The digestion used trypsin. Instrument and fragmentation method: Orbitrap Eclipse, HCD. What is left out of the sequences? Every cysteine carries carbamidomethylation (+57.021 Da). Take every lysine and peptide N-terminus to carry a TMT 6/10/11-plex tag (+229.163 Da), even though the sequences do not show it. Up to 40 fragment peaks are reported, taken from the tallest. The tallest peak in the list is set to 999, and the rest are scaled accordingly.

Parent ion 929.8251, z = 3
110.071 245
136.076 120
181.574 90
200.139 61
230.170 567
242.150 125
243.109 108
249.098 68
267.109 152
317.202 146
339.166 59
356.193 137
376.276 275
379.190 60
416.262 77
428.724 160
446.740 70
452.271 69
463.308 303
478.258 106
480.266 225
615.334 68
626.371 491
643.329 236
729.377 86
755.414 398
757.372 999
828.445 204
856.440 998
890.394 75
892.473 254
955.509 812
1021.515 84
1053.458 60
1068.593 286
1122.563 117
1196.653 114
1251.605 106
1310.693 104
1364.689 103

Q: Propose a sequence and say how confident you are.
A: SYYNVVLQNILETEHEYSK - confident, 99%

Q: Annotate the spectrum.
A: immonium H = 110.071 | immonium Y = 136.076 | whole tag = 230.170 | int. LQ = 242.150 | int. QN = 243.109 | int. EH-H2O = 249.098 | int. EH = 267.109 | b1 = 317.202 | int. LQN = 356.193 | y1 = 376.276 | y5 2+ = 446.740 | a2 = 452.271 | y2 = 463.308 | b2 = 480.266 | a3 = 615.334 | y3 = 626.371 | b3 = 643.329 | a4 = 729.377 | y4 = 755.414 | b4 = 757.372 | a5 = 828.445 | b5 = 856.440 | y5 = 892.473 | b6 = 955.509 | y6 = 1021.515 | b7 = 1068.593 | y7 = 1122.563 | b8 = 1196.653 | y8 = 1251.605 | b9 = 1310.693 | y9 = 1364.689

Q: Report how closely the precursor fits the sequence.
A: The m/z should be 929.8250 in theory, so the error is +0.1 ppm.